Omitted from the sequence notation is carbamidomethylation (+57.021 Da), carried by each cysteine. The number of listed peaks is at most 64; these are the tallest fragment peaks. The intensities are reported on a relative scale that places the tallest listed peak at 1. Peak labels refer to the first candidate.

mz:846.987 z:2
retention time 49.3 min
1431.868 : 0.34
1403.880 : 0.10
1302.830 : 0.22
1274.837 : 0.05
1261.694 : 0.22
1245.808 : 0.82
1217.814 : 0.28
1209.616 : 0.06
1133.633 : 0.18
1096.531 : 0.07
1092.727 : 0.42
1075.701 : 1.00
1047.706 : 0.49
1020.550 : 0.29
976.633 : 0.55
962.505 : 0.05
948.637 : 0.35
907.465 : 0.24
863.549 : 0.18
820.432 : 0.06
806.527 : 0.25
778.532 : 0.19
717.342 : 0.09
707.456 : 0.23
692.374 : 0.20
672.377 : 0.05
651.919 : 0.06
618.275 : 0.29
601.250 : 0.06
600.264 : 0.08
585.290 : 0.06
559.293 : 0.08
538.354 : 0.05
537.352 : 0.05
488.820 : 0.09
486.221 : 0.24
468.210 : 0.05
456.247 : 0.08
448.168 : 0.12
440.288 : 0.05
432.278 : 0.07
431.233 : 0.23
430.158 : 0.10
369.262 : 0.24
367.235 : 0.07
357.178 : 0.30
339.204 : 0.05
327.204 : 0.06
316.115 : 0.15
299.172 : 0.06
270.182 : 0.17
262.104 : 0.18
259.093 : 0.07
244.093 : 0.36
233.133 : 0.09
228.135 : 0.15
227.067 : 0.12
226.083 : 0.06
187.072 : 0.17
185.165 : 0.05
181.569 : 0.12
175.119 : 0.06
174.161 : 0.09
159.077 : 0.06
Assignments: y2 +EN = 262.104 | y4 +GE = 448.168 | y5 +K[Acetyl] = 618.275 | y6 +V = 717.342 | b3 +VIR = 369.262 | b5 +PA = 537.352 | b6 +K[Acetyl] = 707.456 | b7 +V = 806.527 | b8 +G = 863.549 | b8++ = 432.278 | b9 +I = 976.633 | b9++ = 488.820 | b10 +V = 1075.701 | b10++ = 538.354 | b11 +K[Acetyl] = 1245.808 | b12 +G = 1302.830 | b12++ = 651.919 | b13 +E = 1431.868 | y2-H2O = 244.093 | y4-H2O = 430.158 | y5-H2O = 600.264 | y5-NH3 = 601.250 | a2 = 185.165 | a7 = 778.532 | a9 = 948.637 | a10 = 1047.706 | a11 = 1217.814 | a12 = 1274.837 | a13 = 1403.880 | int. GE-CO = 159.077 | int. GE = 187.072 | int. K[Acetyl]G = 228.135 | int. EE = 259.093 | int. K[Acetyl]V = 270.182 | int. GEE = 316.115 | int. K[Acetyl]VG = 327.204 | int. PAK[Acetyl] = 339.204 | int. K[Acetyl]GE = 357.178 | int. K[Acetyl]VGI = 440.288 | int. VK[Acetyl]GE = 456.247 | int. K[Acetyl]GEE = 486.221
Peptide matches:
#1 VIRPAK[Acetyl]VGIVK[Acetyl]GEEN 0.90
Matched intensity: 74%; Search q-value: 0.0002; Source protein: GrpE protein homolog, mitochondrial (MGE1, P38523); Stretches of unproven order: V1-R3, P4-A5, E14-N15

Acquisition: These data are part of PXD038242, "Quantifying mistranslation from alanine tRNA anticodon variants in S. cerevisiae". The sample was sourced from Saccharomyces cerevisiae. Experimental condition: material: cells; medium: medium lacking leucine and uracil. Proteins were digested with trypsin. For these measurements the instrument was Orbitrap Eclipse and fragmentation was done by HCD.